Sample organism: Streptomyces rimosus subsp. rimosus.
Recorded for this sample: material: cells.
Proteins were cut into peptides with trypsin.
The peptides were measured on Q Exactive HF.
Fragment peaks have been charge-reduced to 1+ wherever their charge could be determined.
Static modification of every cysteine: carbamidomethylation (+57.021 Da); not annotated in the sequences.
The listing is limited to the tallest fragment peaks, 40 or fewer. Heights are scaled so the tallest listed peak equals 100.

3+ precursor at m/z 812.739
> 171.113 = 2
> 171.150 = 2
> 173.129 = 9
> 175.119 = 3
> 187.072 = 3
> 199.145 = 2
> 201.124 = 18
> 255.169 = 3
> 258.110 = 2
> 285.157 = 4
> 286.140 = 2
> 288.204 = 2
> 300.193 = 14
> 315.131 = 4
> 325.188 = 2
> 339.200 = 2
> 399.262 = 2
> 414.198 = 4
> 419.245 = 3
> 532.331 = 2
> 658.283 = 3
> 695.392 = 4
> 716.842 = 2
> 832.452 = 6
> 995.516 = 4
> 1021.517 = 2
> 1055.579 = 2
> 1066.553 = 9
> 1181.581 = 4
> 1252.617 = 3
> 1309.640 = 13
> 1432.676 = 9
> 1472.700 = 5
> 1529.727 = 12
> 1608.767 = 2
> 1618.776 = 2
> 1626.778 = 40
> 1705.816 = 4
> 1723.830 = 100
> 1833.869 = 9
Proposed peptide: SLVVGEQPPGYGADAYHYILMR [high]
Modified residues: none; Chemical formula: C111H166N28O32S; Theoretical neutral mass: 2435.1944 Da; Intensity explained: 89%; Backbone bonds with an ion: 17 of 21; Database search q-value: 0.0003; From protein: Malyl-CoA lyase (mcl1, A0ABY3Z085); Residues: 183-204; Residues the ladder does not order: S1-L2, G5-Q7, L20-M21
Annotated peaks: VV-CO internal 171.150 | a2 173.129 | y1 175.119 | GE internal 187.072 | VV internal 199.145 | b2 201.124 | EQ internal 258.110 | VGE internal 286.140 | b3 300.193 | GEQ internal 315.131 | b4 399.262 | VGEQ internal 414.198 | y3 419.245 | y4 532.331 | y5 695.392 | y6 832.452 | y7 995.516 | y8 1066.553 | y9 1181.581 | y10 1252.617 | y11 1309.640 | y12 1472.700 | y13 1529.727 | y14-H2O 1608.767 | y14 1626.778 | y15-H2O 1705.816 | y15 1723.830 | y16-H2O 1833.869